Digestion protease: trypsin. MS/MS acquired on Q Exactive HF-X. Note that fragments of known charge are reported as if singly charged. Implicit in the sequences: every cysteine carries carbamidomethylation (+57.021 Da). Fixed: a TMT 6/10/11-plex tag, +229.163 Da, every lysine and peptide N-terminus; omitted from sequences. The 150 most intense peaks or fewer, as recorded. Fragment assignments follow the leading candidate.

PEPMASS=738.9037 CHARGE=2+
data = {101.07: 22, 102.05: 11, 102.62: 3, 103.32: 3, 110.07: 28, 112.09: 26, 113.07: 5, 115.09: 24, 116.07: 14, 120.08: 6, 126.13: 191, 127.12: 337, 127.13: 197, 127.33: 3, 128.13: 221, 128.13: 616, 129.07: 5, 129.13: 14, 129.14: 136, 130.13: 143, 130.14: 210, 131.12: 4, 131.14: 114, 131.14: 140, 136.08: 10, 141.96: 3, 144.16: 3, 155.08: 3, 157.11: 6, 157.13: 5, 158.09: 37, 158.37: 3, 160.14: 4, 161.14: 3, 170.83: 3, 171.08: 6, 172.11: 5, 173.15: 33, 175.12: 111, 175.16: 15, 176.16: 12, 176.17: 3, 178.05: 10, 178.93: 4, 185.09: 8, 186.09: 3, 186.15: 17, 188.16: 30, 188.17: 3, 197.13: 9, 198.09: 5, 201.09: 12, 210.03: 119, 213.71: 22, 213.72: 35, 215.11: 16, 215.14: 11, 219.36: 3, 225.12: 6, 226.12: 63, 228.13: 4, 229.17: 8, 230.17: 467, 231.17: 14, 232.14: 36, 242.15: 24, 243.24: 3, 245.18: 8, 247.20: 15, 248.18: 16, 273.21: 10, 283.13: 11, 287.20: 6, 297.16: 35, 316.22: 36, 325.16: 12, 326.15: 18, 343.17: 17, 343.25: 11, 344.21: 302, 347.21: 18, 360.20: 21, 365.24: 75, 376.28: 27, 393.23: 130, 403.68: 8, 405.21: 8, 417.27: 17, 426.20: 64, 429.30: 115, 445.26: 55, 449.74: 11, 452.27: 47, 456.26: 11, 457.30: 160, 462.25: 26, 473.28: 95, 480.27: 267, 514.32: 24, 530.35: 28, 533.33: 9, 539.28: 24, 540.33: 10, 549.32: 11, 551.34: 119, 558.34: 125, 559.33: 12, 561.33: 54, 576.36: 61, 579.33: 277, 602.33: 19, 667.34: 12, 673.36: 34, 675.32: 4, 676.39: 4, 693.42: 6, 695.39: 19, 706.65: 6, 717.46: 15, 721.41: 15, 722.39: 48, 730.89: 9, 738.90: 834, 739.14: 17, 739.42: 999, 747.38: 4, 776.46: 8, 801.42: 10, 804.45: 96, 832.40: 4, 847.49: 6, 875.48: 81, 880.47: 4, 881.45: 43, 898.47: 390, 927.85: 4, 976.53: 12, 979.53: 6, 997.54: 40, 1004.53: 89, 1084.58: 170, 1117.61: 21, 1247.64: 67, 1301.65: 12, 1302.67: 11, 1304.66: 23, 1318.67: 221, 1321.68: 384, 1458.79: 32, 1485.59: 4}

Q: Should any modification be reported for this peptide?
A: None.

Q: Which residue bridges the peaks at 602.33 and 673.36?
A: It works out to 71.03, which fits alanine (A) (residue mass 71.04).

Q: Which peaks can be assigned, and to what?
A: y1 175.12; y2 232.14; y3 360.20; y4 473.28; y5 602.33; y6 673.36; y7 801.42; y8 898.47; y8 2+ 449.74; y9 997.54; y10 1084.58; b1 393.23; b2 480.27; b3 579.33; b4 676.39; b5 804.45; b6 875.48; b7 1004.53; b8 1117.61; y1-H2O 157.11; y1-NH3 158.09; y2-NH3 215.11; y3-NH3 343.17; y4-NH3 456.26; y8-H2O 880.47; y8-NH3 881.45; y9-H2O 979.53; b2-H2O 462.25; b3-H2O 561.33; a1 365.24; a2 452.27; a3 551.34; a5 776.46; a6 847.49; a7 976.53; prec 2+ 738.90; int(QG) 186.09; int(VP) 197.13; int(AE) 201.09; int(PQ) 226.12; int(LQ) 242.15; int(PQA) 297.16; int(PQAE) 426.20; int(PQAEL) 539.28; int(PQAELQ) 667.34; Q immonium 101.07; E immonium 102.05; R-NH3 immonium 112.09; Y immonium 136.08; cleaved tag 230.17; tag reporter 126.13; tag reporter 127.12; tag reporter 127.13; tag reporter 128.13; tag reporter 128.13; tag reporter 129.13; tag reporter 129.14; tag reporter 130.13; tag reporter 130.14; tag reporter 131.14; tag reporter 131.14; cleaved tag isotope 231.17

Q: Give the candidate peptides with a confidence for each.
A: YSVPQAELQGR (prob. 99%)

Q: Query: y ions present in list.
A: y1, y2, y3, y4, y5, y6, y7, y8, y9 and y10.

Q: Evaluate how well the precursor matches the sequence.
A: The calculated m/z is 738.9040, so the error is -0.5 ppm.